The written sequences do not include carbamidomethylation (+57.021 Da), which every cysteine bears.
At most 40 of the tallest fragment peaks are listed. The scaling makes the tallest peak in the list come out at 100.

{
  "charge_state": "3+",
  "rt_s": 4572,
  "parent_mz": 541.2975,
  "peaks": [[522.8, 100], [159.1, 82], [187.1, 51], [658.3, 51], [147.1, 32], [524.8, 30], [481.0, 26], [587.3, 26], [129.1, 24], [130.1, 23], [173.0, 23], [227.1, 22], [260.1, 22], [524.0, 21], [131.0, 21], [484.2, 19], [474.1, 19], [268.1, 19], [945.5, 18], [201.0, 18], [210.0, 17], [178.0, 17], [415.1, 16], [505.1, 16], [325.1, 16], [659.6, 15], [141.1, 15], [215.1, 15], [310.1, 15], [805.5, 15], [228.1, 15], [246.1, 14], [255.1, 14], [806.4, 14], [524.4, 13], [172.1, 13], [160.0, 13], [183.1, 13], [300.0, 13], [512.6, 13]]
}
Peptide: DALSASNGTFALTLLK (confident)
Mods: none; Precursor mass error: -1.0 ppm; Explained intensity: 36%; Cleavages seen: 6 of 15; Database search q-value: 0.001; Order taken from the database: D1-L3, S4-T9, L12-L14
Fragment assignments:
ion	m/z
y1-H2O	129.1
y1	147.1
a2	159.1
b2 or y3²⁺	187.1
y2	260.1
b3	300.0
y5	587.3
y6	658.3
y7	805.5
y9-H2O	945.5

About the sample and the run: Digestion: trypsin. Fragmentation technique: HCD. Fragment m/z values are accurate only to about 0.5.